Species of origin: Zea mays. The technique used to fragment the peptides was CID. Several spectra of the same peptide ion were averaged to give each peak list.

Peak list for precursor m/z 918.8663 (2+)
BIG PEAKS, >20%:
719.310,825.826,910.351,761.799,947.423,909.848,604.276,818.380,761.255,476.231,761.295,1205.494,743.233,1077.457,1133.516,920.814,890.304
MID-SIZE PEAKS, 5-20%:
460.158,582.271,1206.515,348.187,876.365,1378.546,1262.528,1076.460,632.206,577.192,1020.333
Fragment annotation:
- y4, 476.23
- y5 +Q, 604.28
- y6 +D, 719.31
- y7 +V, 818.38
- y8 +E, 947.42
- y9 +E, 1076.46
- y10 +E, 1205.49
- y11 +G, 1262.53
- y14^2+ +GSD, 761.30
- y15^2+ +E, 825.83
- b5, 460.16
- b7 +DG, 632.21
- b8 +E, 761.26
- b9 +E, 890.30
- b8-H2O, 743.23
- prec-H2O^2+, 909.85
- prec-NH3^2+, 910.35
- y10 M+1, 1206.52
Suggested sequence: DAEGSDGEEEVDQEAEK
Estimated confidence: 99%
Close rivals: n/a
Formula: C71H109N19O38
Explained intensity: 76%
Order taken from the database: D1-A2, G4-S5, E14-K17